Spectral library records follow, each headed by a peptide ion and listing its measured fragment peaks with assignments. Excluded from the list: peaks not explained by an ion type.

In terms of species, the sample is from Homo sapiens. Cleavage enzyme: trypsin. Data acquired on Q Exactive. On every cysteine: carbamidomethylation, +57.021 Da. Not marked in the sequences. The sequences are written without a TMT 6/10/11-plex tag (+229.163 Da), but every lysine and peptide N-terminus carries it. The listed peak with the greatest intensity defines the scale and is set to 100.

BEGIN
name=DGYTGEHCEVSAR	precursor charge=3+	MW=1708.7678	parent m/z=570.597
#Product m/z|relative abundance|Ion
110.07|100|Imm-H
112.09|5|Imm-R-17
133.04|5|Imm-C(cam)
136.08|15|Imm-Y
158.09|14|y1-17
159.08|5|internal-TG
175.12|36|y1
229.13|5|y2-17
230.17|24|intact tag
262.08|5|internal-CE-28
290.08|13|internal-CE
298.10|5|internal-HC
316.16|6|y3-17
333.19|7|y3
345.20|12|b1
389.15|6|internal-CEV
402.22|15|b2
432.26|15|y4
537.29|16|a3
561.30|16|y5
565.28|17|b3
638.33|4|a4
648.32|5|b4-18
666.33|12|b4
721.33|34|y6
723.35|20|b5
824.40|21|a6
852.39|24|b6
858.38|7|y7
END
Probability correct: 99%

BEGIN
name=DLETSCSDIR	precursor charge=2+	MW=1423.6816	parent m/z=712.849
#Product m/z|relative abundance|Ion
112.09|3|Imm-R-17
133.04|7|Imm-C(cam)
158.09|11|y1-17
175.12|45|y1
230.17|20|intact tag
248.07|4|internal-SC
271.18|12|y2-17
288.20|100|y2
345.09|3|internal-CSD-18
345.20|35|b1
363.10|5|internal-CSD
430.29|8|a2
450.13|3|internal-SCSD
458.28|14|b2
559.33|6|a3
587.32|25|b3
660.38|4|a4
670.36|5|b4-18
688.37|11|b4
747.41|3|a5
757.39|5|b5-18
775.40|7|b5
838.37|6|y7
907.44|4|a6
935.43|3|b6
967.42|3|y8
1080.50|10|y9
1137.49|18|b8
END
Probability correct: 99%

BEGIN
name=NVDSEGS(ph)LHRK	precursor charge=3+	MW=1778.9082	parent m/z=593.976
#Product m/z|relative abundance|Ion
110.07|66|Imm-H
112.09|8|Imm-R-17
230.17|100|intact tag
316.22|9|a1
344.21|20|b1
376.28|28|y1
415.29|10|a2
443.28|9|b2
454.78|18|y6-98^2+
515.35|14|y2-17
558.31|33|b3
561.32|60|parent-98^3+
562.82|23|y8-98^2+
645.34|8|b4
652.41|12|y3-17
746.39|10|a5
774.38|12|b5
900.43|8|b7-98
END
Probability correct: 99%